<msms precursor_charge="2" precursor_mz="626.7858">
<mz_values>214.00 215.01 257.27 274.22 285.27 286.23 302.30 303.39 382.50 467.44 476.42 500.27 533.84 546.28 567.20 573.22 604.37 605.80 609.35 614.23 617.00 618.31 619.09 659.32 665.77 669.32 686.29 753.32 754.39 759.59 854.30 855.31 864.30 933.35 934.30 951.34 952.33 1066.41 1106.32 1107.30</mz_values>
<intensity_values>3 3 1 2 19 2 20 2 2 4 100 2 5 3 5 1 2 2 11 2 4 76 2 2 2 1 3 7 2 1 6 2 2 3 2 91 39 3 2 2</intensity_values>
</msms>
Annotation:
476.42	y8++
951.34	y8
952.33	y8 M+1
753.32	y6
854.30	y7
533.84	y9++
567.20	y4
686.29	b6
933.35	y8-H2O
1066.41	y9
1106.32	b9
754.39	y6 M+1
855.31	y7 M+1
1107.30	b9 M+1
Candidate: WDPTGEYWAK (0.99)
Mods: none; Monoisotopic mass: 1251.5560 Da; Precursor mass error: +0.8 ppm; Matched intensity: 61%; Bond coverage: 6 of 9; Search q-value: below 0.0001; Measured neutral mass: 1251.557 Da

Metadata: The origin of the sample is Bemisia tabaci. Whole-body proteomes of nine laboratory-reared whitefly populations from two cryptic species (MEAM1 and MED) differing in their ability to transmit Tomato yellow leaf curl virus were compared. The aim was to find insect and bacterial symbiont proteins associated with efficient virus transmission, with three biological and three technical replicates per population. Sample details: material: whole adult insects; medium: cotton seedlings. Peptides were generated by digestion with trypsin. Measured on LTQ Orbitrap Velos. Fragments were measured at unit resolution, so match them within 0.5 m/z.